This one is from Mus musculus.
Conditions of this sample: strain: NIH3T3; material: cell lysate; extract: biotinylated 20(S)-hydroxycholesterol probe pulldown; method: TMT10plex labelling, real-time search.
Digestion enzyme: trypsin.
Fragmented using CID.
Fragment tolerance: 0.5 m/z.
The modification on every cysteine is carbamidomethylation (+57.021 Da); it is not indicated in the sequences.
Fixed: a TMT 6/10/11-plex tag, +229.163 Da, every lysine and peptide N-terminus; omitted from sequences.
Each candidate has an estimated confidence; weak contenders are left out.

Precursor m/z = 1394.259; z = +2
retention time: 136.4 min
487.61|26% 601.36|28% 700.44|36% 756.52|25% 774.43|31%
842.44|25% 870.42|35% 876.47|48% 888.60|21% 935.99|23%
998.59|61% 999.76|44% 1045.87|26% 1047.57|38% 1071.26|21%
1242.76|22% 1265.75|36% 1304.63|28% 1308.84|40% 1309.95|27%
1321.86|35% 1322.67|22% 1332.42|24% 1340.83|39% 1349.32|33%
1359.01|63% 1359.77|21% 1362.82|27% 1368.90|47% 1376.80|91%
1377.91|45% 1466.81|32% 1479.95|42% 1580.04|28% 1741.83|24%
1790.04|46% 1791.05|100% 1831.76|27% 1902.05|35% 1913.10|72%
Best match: TVGIVGNQPNVASGCLDINSSVK
Match probability: 90%
Molecular formula: C113[13C]8H205N31[15N]2O39S | Intensity explained: 38% | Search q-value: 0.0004 | From protein: Propionyl-CoA carboxylase beta chain, mitochondrial (Pccb, Q99MN9) | Organism: Mus musculus | Measured neutral mass: 2786.503 Da | Residues whose order the peaks leave open: T1-G3, I4-G6, P9-V11, A12-S13, G14-D17, I18-K23
Interpreted peaks:
487.61|26% [b3] 601.36|28% [unknown] 700.44|36% [unknown] 756.52|25% [b6] 774.43|31% [unknown]
842.44|25% [a7] 870.42|35% [b7] 876.47|48% [y6] 888.60|21% [unknown] 935.99|23% [unknown]
998.59|61% [b8] 999.76|44% [b8 iso1] 1045.87|26% [unknown] 1047.57|38% [unknown] 1071.26|21% [unknown]
1242.76|22% [unknown] 1265.75|36% [unknown] 1304.63|28% [y10-NH3] 1308.84|40% [b11] 1309.95|27% [b11 iso1]
1321.86|35% [y10] 1322.67|22% [y10 iso1] 1332.42|24% [unknown] 1340.83|39% [unknown] 1349.32|33% [unknown]
1359.01|63% [unknown] 1359.77|21% [unknown] 1362.82|27% [b12-NH3] 1368.90|47% [unknown] 1376.80|91% [unknown]
1377.91|45% [unknown] 1466.81|32% [b13] 1479.95|42% [y12] 1580.04|28% [unknown] 1741.83|24% [unknown]
1790.04|46% [y15] 1791.05|100% [unknown] 1831.76|27% [unknown] 1902.05|35% [unknown] 1913.10|72% [unknown]